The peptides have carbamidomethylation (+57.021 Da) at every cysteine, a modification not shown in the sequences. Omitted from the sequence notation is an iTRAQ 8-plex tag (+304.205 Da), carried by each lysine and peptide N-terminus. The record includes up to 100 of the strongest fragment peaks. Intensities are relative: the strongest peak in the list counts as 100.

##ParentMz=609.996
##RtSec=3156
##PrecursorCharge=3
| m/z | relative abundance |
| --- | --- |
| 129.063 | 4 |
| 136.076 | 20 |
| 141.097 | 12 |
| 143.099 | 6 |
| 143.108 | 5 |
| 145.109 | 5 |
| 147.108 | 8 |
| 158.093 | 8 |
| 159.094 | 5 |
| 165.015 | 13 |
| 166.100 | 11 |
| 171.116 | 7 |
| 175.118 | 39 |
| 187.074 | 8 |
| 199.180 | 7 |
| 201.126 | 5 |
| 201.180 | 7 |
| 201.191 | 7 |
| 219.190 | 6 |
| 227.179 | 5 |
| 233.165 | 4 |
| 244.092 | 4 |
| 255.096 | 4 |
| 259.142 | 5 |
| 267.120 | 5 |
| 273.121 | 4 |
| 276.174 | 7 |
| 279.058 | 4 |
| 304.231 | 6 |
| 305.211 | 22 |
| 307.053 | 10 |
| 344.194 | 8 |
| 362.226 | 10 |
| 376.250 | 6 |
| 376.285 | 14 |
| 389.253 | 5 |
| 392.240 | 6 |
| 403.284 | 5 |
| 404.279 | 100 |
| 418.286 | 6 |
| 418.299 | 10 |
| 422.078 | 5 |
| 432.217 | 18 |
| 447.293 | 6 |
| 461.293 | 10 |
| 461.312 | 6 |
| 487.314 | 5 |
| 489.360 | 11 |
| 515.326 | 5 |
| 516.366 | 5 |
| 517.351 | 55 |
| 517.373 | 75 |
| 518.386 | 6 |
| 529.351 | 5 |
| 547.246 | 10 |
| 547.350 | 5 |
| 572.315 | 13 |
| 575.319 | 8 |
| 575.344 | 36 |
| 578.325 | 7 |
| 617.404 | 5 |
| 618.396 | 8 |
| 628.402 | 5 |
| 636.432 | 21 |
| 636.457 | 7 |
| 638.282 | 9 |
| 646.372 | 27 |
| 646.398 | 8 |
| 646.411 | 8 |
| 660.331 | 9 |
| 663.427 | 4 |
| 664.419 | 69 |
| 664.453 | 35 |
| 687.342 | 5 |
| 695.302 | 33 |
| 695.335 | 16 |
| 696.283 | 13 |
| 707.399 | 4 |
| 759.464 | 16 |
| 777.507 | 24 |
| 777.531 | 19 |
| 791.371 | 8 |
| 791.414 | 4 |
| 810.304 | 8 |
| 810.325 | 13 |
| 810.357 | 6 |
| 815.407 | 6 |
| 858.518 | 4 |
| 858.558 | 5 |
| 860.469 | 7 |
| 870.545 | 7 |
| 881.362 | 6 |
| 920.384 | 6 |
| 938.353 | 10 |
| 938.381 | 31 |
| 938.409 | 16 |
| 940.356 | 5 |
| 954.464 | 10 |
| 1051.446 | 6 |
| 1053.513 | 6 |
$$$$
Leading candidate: GVNAIVYM[Oxidation]IDAADR
Certainty: 90%
Other possibilities: n/a
PTMs: oxidation on M8; Calculated monoisotopic mass: 1826.9503 Da; Matched intensity: 19%; Backbone bonds with an ion: 9 of 13; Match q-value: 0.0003; Protein: ADP-ribosylation factor-like protein 8B (ARL8B, A0ABI7W4C8); Protein positions: 88-101; Measured neutral mass: 1826.966 Da; Order not shown by the fragments: G1-V2, Y7-M8, A11-D13
Assigned peaks: y1 at 175.118; b3 at 575.344; b4 at 646.372; whole tag at 305.211; imm. Y at 136.076; y4 at 432.217; b5 at 759.464; b2 at 461.293; y5 at 547.246; y6 at 660.331; y1-NH3 at 158.093; a3 at 547.350; b6 at 858.518; y2-NH3 at 273.121

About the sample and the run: The sample comes from Felis catus. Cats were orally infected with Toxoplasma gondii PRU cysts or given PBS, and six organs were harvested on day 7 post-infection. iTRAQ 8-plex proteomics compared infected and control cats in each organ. Conditions of this sample: time: 7 days post-infection. Digestion of the proteins employed trypsin. Spectrometer: TripleTOF 5600.